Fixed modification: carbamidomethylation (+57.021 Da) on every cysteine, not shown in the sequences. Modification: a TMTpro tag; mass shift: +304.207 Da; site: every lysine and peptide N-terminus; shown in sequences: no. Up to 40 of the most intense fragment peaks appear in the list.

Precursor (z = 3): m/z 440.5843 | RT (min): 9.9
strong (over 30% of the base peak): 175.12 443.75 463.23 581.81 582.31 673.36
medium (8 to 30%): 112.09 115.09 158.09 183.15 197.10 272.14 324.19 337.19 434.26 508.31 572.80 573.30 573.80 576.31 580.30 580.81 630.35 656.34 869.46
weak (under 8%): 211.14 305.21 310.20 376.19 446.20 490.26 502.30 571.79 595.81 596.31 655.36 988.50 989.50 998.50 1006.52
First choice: EGRPISSNR 0.99
Molecular formula: C48[13C]7H95N17[15N]2O18; Mass error: +2.5 ppm; Matched intensity: 56%; Protein match: Papilin (Papln, Q9EPX2); Neutral mass: 1318.731 Da; Stretches of unproven order: G2-R3, S7-N8
Assignments:
- imm. R-NH3, 112.09
- y1-NH3, 158.09
- y1, 175.12
- int. PI-CO, 183.15
- int. PI, 211.14
- y2-NH3, 272.14
- cleaved tag, 305.21
- b3 2+, 324.19
- y6 2+, 337.19
- y3, 376.19
- b1, 434.26
- y8 2+, 443.75
- y4-NH3, 446.20
- y4, 463.23
- y5, 576.31
- b3-NH3, 630.35
- y6-H2O, 655.36
- y6-NH3, 656.34
- y6, 673.36
- y8-NH3, 869.46

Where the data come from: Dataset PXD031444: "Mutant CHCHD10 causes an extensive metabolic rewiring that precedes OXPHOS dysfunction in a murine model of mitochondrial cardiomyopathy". The sample under study is from Mus musculus. Recorded for this sample: material: heart. The proteins were cleaved with trypsin. Spectra from Orbitrap Fusion Lumos, fragmentation method HCD.